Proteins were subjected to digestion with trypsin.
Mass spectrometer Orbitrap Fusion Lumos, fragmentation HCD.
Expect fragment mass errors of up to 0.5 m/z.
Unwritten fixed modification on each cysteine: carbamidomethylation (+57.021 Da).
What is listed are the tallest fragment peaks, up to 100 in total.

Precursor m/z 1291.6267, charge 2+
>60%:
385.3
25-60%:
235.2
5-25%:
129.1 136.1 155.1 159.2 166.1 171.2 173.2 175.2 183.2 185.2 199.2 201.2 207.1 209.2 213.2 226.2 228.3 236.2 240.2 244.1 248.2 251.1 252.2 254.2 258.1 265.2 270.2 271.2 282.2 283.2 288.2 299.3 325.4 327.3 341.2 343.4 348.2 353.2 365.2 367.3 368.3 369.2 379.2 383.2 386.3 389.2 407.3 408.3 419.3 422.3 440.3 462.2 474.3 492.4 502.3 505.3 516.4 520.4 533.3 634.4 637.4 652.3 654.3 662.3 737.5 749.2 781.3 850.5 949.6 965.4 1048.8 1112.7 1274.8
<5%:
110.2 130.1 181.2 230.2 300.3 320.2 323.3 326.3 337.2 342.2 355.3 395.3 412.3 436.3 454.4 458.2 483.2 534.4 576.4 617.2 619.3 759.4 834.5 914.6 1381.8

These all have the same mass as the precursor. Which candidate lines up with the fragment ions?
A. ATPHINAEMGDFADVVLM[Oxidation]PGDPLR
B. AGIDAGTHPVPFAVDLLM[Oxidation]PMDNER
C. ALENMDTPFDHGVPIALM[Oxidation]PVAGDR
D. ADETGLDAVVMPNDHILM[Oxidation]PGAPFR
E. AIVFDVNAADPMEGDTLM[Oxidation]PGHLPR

Candidate A.

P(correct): 98%
Matched peaks: y3 at 385.3, b4 at 407.3, y6 at 654.3, y1 at 175.2, y3 iso1 at 386.3, b3 at 270.2, b4-H2O at 389.2, b2 at 173.2, a4 at 379.2, b5 at 520.4, y3-NH3 at 368.3, b5-H2O at 502.3, b3-H2O at 252.2, b6 at 634.4, y2 at 288.2, a5 at 492.4, y6-NH3 at 637.4, y3-H2O at 367.3, b2-H2O at 155.1, b4 iso1 at 408.3, y10 at 1112.7, b8 at 834.5, y8 at 914.6, H immonium at 110.2